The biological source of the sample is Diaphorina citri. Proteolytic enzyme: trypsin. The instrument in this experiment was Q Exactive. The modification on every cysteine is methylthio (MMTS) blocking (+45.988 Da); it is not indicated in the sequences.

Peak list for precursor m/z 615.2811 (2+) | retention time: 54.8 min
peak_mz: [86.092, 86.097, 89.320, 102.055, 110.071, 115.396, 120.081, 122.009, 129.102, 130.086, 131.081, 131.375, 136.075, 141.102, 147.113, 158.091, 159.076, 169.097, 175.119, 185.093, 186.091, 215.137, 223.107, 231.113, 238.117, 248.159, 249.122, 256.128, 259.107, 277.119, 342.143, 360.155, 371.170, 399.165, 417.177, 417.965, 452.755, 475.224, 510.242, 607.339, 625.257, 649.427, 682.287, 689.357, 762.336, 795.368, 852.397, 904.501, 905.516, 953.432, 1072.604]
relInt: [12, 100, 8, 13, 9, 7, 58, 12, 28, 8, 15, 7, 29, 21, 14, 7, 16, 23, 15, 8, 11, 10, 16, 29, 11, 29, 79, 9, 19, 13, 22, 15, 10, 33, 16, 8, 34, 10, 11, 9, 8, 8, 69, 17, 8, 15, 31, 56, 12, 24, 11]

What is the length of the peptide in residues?
Number of residues: 11.

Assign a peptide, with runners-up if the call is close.
EFTGLGDCLTK - high

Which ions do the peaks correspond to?
86.097,imm L/I
102.055,a1
120.081,imm F
129.102,y1-H2O
130.086,y1-NH3
131.081,internal TG-CO
147.113,y1
159.076,internal TG
215.137,internal LT
248.159,y2
249.122,a2
259.107,b2-H2O
277.119,b2
360.155,b3-H2O
417.177,b4-H2O
510.242,y4
625.257,y5
682.287,y6
795.368,y7
852.397,y8
953.432,y9

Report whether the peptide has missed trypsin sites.
Count: 0.

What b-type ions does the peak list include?
b2.

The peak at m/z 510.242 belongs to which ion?
Assignment for m/z 510.242: y4, i.e. the last 4 residues (CLTK), charge 1+.

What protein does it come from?
ADP/ATP translocase (LOC103510243, A0A3Q0IV54), residues 122 to 132 (not unique: other genes encoding it, 1).